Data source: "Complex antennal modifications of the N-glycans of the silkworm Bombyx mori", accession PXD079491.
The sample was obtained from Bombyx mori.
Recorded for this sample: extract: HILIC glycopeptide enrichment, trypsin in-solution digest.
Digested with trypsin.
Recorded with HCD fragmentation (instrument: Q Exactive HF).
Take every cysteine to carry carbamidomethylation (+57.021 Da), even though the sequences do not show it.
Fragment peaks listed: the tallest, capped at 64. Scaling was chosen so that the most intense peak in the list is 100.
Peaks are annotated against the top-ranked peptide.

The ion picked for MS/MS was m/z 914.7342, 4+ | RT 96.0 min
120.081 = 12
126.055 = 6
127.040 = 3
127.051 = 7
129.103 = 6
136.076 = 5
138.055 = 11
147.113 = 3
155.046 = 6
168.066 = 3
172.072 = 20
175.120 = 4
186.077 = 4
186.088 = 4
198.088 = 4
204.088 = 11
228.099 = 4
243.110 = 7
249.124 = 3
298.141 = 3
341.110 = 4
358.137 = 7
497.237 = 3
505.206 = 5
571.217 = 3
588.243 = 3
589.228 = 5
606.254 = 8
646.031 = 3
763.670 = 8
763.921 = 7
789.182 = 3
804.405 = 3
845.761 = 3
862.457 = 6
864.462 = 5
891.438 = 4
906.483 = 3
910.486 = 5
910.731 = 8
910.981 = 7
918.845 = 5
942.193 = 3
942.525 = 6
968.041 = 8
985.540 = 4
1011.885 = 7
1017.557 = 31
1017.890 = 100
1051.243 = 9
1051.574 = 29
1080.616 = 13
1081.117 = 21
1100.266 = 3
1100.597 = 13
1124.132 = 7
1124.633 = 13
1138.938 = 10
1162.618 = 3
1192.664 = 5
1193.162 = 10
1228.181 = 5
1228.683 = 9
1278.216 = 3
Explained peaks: 175.120 y1 +R, 1192.664 y10, 968.041 y17++, 1080.616 y19++ +PK, 1124.132 y20++ +S, 1228.181 y22++ +AH, 942.193 y26+++, 1017.557 y28+++ +PE, 1051.243 y29+++ +T, 1100.266 y30+++ +F, 172.072 b2 +GN, 243.110 b3 +A, 358.137 b4 +D, 505.206 b5 +F, 606.254 b6 +T, 155.046 b2-NH3, 341.110 b4-NH3, 588.243 b6-H2O, 589.228 b6-NH3, 298.141 int PEA, 497.237 int PEAAQ, 120.081 Imm-F, 942.525 y26+++ M+1, 1017.890 y28+++ M+1, 1051.574 y29+++ M+1, 1081.117 y19++ M+1, 1100.597 y30+++ M+1, 1124.633 y20++ M+1, 1228.683 y22++ M+1
Suggested sequence: GNADFTPEAAQVAHSPKPPAHINLRPSPNIQQPR [90%]
Matched intensity: 67%
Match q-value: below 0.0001
Species: Bombyx mori
Precursor neutral mass: 3654.908 Da
Stretches of unproven order: G1-N2, P7-E8, A9-V12, A13-H14, P16-K17, P18-L24, R25-P33